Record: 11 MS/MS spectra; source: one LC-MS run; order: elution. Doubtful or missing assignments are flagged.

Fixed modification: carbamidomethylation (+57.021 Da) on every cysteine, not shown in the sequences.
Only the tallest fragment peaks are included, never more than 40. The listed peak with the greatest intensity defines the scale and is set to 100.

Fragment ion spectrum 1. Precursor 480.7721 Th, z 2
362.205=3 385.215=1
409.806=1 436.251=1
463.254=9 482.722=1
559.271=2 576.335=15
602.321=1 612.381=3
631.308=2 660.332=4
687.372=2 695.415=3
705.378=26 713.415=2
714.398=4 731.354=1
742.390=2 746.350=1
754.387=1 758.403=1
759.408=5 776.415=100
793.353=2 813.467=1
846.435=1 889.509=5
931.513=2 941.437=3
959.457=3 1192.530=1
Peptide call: ALAELTSGAK (99%)
Mass error: +0.9 ppm; Bonds covered: 6 of 9; Neutral mass: 959.530 Da
Peaks accounted for:
362.205=3[y4] 385.215=1[b4]
409.806=1[?] 436.251=1[y9-H2O++]
463.254=9[y5] 482.722=1[?]
559.271=2[?] 576.335=15[y6]
602.321=1[?] 612.381=3[?]
631.308=2[?] 660.332=4[?]
687.372=2[y7-H2O] 695.415=3[?]
705.378=26[y7] 713.415=2[?]
714.398=4[?] 731.354=1[?]
742.390=2[?] 746.350=1[?]
754.387=1[?] 758.403=1[y8-H2O]
759.408=5[?] 776.415=100[y8]
793.353=2[?] 813.467=1[?]
846.435=1[?] 889.509=5[y9]
931.513=2[?] 941.437=3[?]
959.457=3[?] 1192.530=1[?]

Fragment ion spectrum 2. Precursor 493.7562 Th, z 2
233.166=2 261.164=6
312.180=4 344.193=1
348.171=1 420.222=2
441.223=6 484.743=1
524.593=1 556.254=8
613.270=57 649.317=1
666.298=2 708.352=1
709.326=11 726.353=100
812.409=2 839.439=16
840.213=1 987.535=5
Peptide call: FLLGDEHR (99%)
Mass error: -0.3 ppm; Bonds covered: 7 of 7; Neutral mass: 985.498 Da
Peaks accounted for:
233.166=2[a2] 261.164=6[b2]
312.180=4[y2] 344.193=1[?]
348.171=1[?] 420.222=2[y7++]
441.223=6[y3] 484.743=1[p-H2O++]
524.593=1[?] 556.254=8[y4]
613.270=57[y5] 649.317=1[?]
666.298=2[?] 708.352=1[y6-H2O]
709.326=11[y6-NH3] 726.353=100[y6]
812.409=2[b7] 839.439=16[y7]
840.213=1[?] 987.535=5[?]

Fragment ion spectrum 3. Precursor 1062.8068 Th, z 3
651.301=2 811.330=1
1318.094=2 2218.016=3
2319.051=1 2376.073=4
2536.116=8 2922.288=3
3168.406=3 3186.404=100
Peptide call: TYTDAVCGTGETPTTVTASQGTNHACAADTK (60%)
Neutral mass: 3185.399 Da
Peaks accounted for:
651.301=2[b6] 811.330=1[b7]
1318.094=2[y26++] 2218.016=3[y22]
2319.051=1[y23] 2376.073=4[y24]
2536.116=8[y25] 2922.288=3[y29]
3168.406=3[?] 3186.404=100[p]

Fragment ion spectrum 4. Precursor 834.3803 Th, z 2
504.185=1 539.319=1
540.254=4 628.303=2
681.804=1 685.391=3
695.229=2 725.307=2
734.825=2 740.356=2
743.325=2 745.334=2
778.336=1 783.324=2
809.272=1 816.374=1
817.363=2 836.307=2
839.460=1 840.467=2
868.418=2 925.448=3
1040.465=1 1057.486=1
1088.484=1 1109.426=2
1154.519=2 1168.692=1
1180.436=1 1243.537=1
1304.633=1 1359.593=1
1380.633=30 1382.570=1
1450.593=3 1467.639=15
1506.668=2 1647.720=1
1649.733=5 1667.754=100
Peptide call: LSSPENDGGASLDSYR (90%)
Mass error: +1.6 ppm; Bonds covered: 7 of 15; Neutral mass: 1666.746 Da
Peaks accounted for:
504.185=1[?] 539.319=1[?]
540.254=4[?] 628.303=2[b6]
681.804=1[y13-H2O++] 685.391=3[?]
695.229=2[?] 725.307=2[b7-H2O]
734.825=2[?] 740.356=2[y6]
743.325=2[b7] 745.334=2[?]
778.336=1[?] 783.324=2[b8-NH3]
809.272=1[?] 816.374=1[?]
817.363=2[?] 836.307=2[?]
839.460=1[?] 840.467=2[?]
868.418=2[y8] 925.448=3[y9]
1040.465=1[y10] 1057.486=1[?]
1088.484=1[?] 1109.426=2[?]
1154.519=2[y11] 1168.692=1[?]
1180.436=1[?] 1243.537=1[b13]
1304.633=1[?] 1359.593=1[?]
1380.633=30[?] 1382.570=1[?]
1450.593=3[y14-NH3] 1467.639=15[y14]
1506.668=2[?] 1647.720=1[?]
1649.733=5[?] 1667.754=100[p]

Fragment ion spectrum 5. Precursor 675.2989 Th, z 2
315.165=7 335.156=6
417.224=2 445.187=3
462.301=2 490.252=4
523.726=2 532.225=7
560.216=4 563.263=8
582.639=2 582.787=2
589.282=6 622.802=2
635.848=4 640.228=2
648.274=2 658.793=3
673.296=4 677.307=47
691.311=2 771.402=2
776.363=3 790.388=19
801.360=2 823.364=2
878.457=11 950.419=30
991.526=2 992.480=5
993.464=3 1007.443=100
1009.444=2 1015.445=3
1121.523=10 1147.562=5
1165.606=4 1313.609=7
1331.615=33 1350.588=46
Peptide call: DGGLGCINDLCR (99%)
Mass error: -2.3 ppm; Bonds covered: 7 of 11; Neutral mass: 1348.583 Da
Peaks accounted for:
315.165=7[?] 335.156=6[y2]
417.224=2[?] 445.187=3[int GCIN]
462.301=2[?] 490.252=4[?]
523.726=2[?] 532.225=7[?]
560.216=4[b6] 563.263=8[y4]
582.639=2[?] 582.787=2[?]
589.282=6[y10++] 622.802=2[?]
635.848=4[?] 640.228=2[?]
648.274=2[?] 658.793=3[?]
673.296=4[b7] 677.307=47[y5]
691.311=2[?] 771.402=2[?]
776.363=3[?] 790.388=19[y6]
801.360=2[?] 823.364=2[?]
878.457=11[?] 950.419=30[y7]
991.526=2[?] 992.480=5[?]
993.464=3[?] 1007.443=100[y8]
1009.444=2[?] 1015.445=3[b10]
1121.523=10[?] 1147.562=5[?]
1165.606=4[?] 1313.609=7[?]
1331.615=33[?] 1350.588=46[?]

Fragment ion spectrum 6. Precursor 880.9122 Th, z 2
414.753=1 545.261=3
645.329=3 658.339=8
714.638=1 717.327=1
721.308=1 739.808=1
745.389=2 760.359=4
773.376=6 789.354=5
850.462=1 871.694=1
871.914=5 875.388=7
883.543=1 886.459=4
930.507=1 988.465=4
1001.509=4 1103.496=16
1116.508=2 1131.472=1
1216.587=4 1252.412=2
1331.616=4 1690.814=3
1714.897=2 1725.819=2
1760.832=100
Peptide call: ALGSTDIDIDDGADINR (90%)
Mass error: -7.1 ppm; Bonds covered: 7 of 16; Neutral mass: 1759.810 Da
Peaks accounted for:
414.753=1[?] 545.261=3[b6]
645.329=3[y6] 658.339=8[b7]
714.638=1[?] 717.327=1[?]
721.308=1[?] 739.808=1[?]
745.389=2[?] 760.359=4[y7]
773.376=6[b8] 789.354=5[?]
850.462=1[?] 871.694=1[?]
871.914=5[p-H2O++] 875.388=7[y8]
883.543=1[?] 886.459=4[b9]
930.507=1[?] 988.465=4[y9]
1001.509=4[?] 1103.496=16[y10]
1116.508=2[b11] 1131.472=1[?]
1216.587=4[y11] 1252.412=2[?]
1331.616=4[y12] 1690.814=3[?]
1714.897=2[?] 1725.819=2[?]
1760.832=100[p]

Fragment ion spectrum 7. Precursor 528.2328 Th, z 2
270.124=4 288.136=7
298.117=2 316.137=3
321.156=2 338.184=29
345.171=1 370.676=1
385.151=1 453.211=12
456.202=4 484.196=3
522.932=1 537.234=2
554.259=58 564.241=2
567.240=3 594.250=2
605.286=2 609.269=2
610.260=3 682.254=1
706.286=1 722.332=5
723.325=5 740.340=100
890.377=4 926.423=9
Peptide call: EWWTDYR (99%)
Mass error: +0.2 ppm; Bonds covered: 5 of 6; Neutral mass: 1054.451 Da
Peaks accounted for:
270.124=4[?] 288.136=7[a2]
298.117=2[b2-H2O] 316.137=3[?]
321.156=2[y2-NH3] 338.184=29[y2]
345.171=1[?] 370.676=1[y5++]
385.151=1[?] 453.211=12[y3]
456.202=4[?] 484.196=3[b3-H2O]
522.932=1[?] 537.234=2[y4-NH3]
554.259=58[y4] 564.241=2[?]
567.240=3[?] 594.250=2[?]
605.286=2[?] 609.269=2[?]
610.260=3[?] 682.254=1[?]
706.286=1[?] 722.332=5[y5-H2O]
723.325=5[?] 740.340=100[y5]
890.377=4[?] 926.423=9[y6]

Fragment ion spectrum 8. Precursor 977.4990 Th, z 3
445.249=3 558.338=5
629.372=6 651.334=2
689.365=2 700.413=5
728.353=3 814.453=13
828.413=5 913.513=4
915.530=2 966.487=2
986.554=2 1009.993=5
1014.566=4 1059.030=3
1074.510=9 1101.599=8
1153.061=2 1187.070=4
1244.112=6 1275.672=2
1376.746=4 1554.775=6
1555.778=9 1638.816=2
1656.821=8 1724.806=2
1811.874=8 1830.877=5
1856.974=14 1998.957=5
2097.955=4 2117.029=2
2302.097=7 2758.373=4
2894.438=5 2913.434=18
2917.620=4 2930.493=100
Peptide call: YAQEHNFAIPAVNVTSSSTVNAALQAAR (90%)
Mass error: +2.4 ppm; Bonds covered: 12 of 27; Neutral mass: 2929.475 Da
Peaks accounted for:
445.249=3[y4] 558.338=5[y5]
629.372=6[y6] 651.334=2[?]
689.365=2[?] 700.413=5[y7]
728.353=3[b13++] 814.453=13[y8]
828.413=5[b15++] 913.513=4[y9]
915.530=2[?] 966.487=2[?]
986.554=2[?] 1009.993=5[?]
1014.566=4[y10] 1059.030=3[b20++]
1074.510=9[b9] 1101.599=8[y11]
1153.061=2[?] 1187.070=4[b23++]
1244.112=6[?] 1275.672=2[y13]
1376.746=4[?] 1554.775=6[b14]
1555.778=9[b14 isotope] 1638.816=2[b15-NH3]
1656.821=8[?] 1724.806=2[b16-H2O]
1811.874=8[b17-H2O] 1830.877=5[?]
1856.974=14[y19] 1998.957=5[?]
2097.955=4[?] 2117.029=2[b20]
2302.097=7[b22] 2758.373=4[?]
2894.438=5[?] 2913.434=18[?]
2917.620=4[?] 2930.493=100[?]

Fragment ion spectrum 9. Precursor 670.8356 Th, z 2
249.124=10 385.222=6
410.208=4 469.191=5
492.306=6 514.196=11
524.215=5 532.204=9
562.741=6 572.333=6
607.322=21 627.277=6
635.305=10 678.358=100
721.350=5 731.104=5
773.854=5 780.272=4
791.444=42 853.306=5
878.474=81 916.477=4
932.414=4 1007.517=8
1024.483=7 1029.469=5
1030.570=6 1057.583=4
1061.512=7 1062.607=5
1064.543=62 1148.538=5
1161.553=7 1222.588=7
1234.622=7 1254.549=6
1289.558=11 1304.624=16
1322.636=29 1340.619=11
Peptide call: EFGESIADFVAR (90%)
Mass error: +11.8 ppm; Bonds covered: 6 of 11; Neutral mass: 1339.657 Da
Peaks accounted for:
249.124=10[a2] 385.222=6[?]
410.208=4[?] 469.191=5[?]
492.306=6[?] 514.196=11[?]
524.215=5[?] 532.204=9[b5-H2O]
562.741=6[?] 572.333=6[?]
607.322=21[y5] 627.277=6[?]
635.305=10[?] 678.358=100[y6]
721.350=5[?] 731.104=5[?]
773.854=5[?] 780.272=4[?]
791.444=42[y7] 853.306=5[?]
878.474=81[y8] 916.477=4[?]
932.414=4[?] 1007.517=8[y9]
1024.483=7[?] 1029.469=5[?]
1030.570=6[?] 1057.583=4[?]
1061.512=7[?] 1062.607=5[?]
1064.543=62[y10] 1148.538=5[b11-H2O]
1161.553=7[?] 1222.588=7[?]
1234.622=7[?] 1254.549=6[?]
1289.558=11[?] 1304.624=16[?]
1322.636=29[?] 1340.619=11[?]

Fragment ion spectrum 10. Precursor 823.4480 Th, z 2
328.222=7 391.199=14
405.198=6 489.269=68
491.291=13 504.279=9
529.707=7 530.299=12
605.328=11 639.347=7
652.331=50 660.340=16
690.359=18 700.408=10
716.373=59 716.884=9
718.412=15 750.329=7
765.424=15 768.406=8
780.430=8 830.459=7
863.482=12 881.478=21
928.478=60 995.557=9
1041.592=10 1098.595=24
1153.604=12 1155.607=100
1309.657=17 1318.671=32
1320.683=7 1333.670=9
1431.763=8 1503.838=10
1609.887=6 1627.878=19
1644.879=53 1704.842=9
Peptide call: TILYGGIYLYPGSTK (99%)
Mass error: +3.1 ppm; Bonds covered: 9 of 14; Neutral mass: 1644.881 Da
Peaks accounted for:
328.222=7[b3] 391.199=14[int LYGG]
405.198=6[?] 489.269=68[y5]
491.291=13[b4] 504.279=9[?]
529.707=7[?] 530.299=12[b5-H2O]
605.328=11[b6] 639.347=7[?]
652.331=50[y6] 660.340=16[?]
690.359=18[?] 700.408=10[b7-H2O]
716.373=59[y13++] 716.884=9[?]
718.412=15[b7] 750.329=7[?]
765.424=15[y7] 768.406=8[?]
780.430=8[?] 830.459=7[?]
863.482=12[b8-H2O] 881.478=21[b8]
928.478=60[y8] 995.557=9[?]
1041.592=10[?] 1098.595=24[y10]
1153.604=12[?] 1155.607=100[y11]
1309.657=17[?] 1318.671=32[y12]
1320.683=7[?] 1333.670=9[?]
1431.763=8[y13] 1503.838=10[?]
1609.887=6[?] 1627.878=19[?]
1644.879=53[?] 1704.842=9[?]

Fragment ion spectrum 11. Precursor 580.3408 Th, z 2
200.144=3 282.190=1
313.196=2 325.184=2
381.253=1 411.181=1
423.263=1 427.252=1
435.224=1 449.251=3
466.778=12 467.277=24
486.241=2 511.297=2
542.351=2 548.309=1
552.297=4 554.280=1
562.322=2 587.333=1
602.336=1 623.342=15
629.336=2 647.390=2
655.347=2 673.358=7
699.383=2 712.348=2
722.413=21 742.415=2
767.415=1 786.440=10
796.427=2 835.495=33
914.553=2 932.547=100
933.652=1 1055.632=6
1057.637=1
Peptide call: NLPLVAEYLK (99%)
Mass error: +1.9 ppm; Bonds covered: 6 of 9; Neutral mass: 1158.667 Da
Peaks accounted for:
200.144=3[?] 282.190=1[?]
313.196=2[?] 325.184=2[b3]
381.253=1[int PLVA] 411.181=1[?]
423.263=1[y3] 427.252=1[?]
435.224=1[?] 449.251=3[?]
466.778=12[y8++] 467.277=24[?]
486.241=2[?] 511.297=2[?]
542.351=2[?] 548.309=1[?]
552.297=4[y4] 554.280=1[?]
562.322=2[?] 587.333=1[?]
602.336=1[?] 623.342=15[y5]
629.336=2[?] 647.390=2[?]
655.347=2[?] 673.358=7[int PLVAEY]
699.383=2[?] 712.348=2[?]
722.413=21[y6] 742.415=2[?]
767.415=1[?] 786.440=10[?]
796.427=2[?] 835.495=33[y7]
914.553=2[?] 932.547=100[y8]
933.652=1[?] 1055.632=6[?]
1057.637=1[?]

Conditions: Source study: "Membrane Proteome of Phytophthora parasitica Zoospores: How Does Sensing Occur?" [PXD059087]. The sample was taken from Phytophthora nicotianae. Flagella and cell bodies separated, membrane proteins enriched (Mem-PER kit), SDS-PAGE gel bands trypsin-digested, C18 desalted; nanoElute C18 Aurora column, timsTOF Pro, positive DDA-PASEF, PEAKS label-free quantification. Sample conditions: material: zoospore cell body membrane fraction; time: zoospore stage; medium: V8 liquid medium, then 2% water agar for 7 days, zoospores released in water; extract: membrane-enriched (Mem-PER), SDS-PAGE gel band in-gel tryptic digest. Proteins were digested with trypsin. The measurements were made on timsTOF Pro.